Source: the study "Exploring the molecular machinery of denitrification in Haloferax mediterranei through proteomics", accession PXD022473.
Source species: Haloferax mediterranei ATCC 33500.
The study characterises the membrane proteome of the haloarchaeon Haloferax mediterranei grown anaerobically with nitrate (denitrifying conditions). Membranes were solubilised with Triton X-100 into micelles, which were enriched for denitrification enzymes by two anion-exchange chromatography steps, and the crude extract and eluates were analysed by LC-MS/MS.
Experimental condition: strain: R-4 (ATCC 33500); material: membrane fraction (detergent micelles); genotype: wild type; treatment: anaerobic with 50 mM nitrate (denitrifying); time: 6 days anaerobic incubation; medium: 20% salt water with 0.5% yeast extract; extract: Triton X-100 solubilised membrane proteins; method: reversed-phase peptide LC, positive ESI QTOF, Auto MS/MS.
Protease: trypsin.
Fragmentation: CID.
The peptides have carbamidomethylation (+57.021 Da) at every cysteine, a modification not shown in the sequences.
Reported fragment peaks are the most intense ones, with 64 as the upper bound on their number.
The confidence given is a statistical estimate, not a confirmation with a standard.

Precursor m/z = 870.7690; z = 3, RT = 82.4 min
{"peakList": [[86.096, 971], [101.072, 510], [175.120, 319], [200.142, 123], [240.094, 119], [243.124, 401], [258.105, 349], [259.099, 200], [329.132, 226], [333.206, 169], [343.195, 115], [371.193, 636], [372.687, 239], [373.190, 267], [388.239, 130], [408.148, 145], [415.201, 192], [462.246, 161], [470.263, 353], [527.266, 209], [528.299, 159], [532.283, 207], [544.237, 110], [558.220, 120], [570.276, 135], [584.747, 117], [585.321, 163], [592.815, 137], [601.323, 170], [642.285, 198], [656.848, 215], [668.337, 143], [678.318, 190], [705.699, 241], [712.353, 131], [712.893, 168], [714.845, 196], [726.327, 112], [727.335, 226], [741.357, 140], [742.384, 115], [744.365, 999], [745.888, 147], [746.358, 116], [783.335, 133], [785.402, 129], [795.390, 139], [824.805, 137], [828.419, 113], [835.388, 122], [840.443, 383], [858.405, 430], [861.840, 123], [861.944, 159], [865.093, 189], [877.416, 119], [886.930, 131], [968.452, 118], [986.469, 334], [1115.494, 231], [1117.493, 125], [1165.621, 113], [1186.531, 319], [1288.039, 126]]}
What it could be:
1. IEQVGDVVTLEQLAEQNPDGSNVR - probable
PTMs: none
Formula: C109H180N32O42
Monoisotopic mass: 2609.2933 Da
Precursor mass error: -3.1 ppm
Identified fragments:
- Imm-L/I, 86.096
- Imm-Q, 101.072
- y1, 175.120
- a3, 343.195
- b3, 371.193
- y7²⁺, 372.687
- b4, 470.263
- y5, 532.283
- y7-NH3, 727.335
- y7, 744.365
- b8, 840.443
- y8, 858.405
- precursor-NH3³⁺, 865.093
- y16-NH3²⁺, 877.416
- y9-H2O, 968.452
- y9, 986.469
- y10, 1115.494
- b11-H2O, 1165.621
- y11, 1186.531